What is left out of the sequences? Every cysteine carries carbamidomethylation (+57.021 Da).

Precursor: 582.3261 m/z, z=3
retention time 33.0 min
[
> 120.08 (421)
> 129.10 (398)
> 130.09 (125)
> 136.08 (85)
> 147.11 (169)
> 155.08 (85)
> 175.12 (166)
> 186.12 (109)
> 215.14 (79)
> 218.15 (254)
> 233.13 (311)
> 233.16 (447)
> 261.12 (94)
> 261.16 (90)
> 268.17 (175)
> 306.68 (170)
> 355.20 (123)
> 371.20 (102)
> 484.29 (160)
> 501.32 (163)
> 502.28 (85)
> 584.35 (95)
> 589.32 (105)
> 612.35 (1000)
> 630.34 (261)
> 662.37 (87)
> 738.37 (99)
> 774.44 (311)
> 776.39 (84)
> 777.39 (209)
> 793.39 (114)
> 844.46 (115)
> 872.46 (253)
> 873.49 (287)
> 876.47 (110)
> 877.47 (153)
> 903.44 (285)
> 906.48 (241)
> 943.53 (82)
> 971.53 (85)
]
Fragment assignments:
147.11	y1 +K
218.15	y2 +A
589.32	y5 +ELE
774.44	y7 +GK
873.49	y8 +V
371.20	b3 +VRD
484.29	b4 +L
612.35	b5 +Q
306.68	b5++
355.20	b6++ +P
872.46	b7 +Y
971.53	b8 +V
129.10	y1-H2O
130.09	y1-NH3
120.08	b2-NH3++
584.35	a5
844.46	a7
186.12	internal-GK
233.13	internal-PY-CO
261.12	internal-PY
136.08	imm Y
Best match: VRDLQPYVGKELEAK (0.99)
Elemental formula: C78H129N21O24 | Theoretical neutral mass: 1743.9519 Da | Cleavages seen: 9 of 14 | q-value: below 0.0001 | From protein: 30S ribosomal protein S1 (rpsA, A0ABY6I3I2) | Location: 161-175 | Protein's organism: Streptomyces peucetius | Measured neutral mass: 1743.956 Da | Order not shown by the fragments: V1-D3, G9-K10, E11-E13

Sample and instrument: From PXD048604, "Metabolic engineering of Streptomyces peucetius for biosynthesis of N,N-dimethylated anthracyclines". Material from Streptomyces peucetius subsp. caesius was analysed. Digestion: trypsin. Instrument used: Q Exactive HF. Fragmentation used: HCD.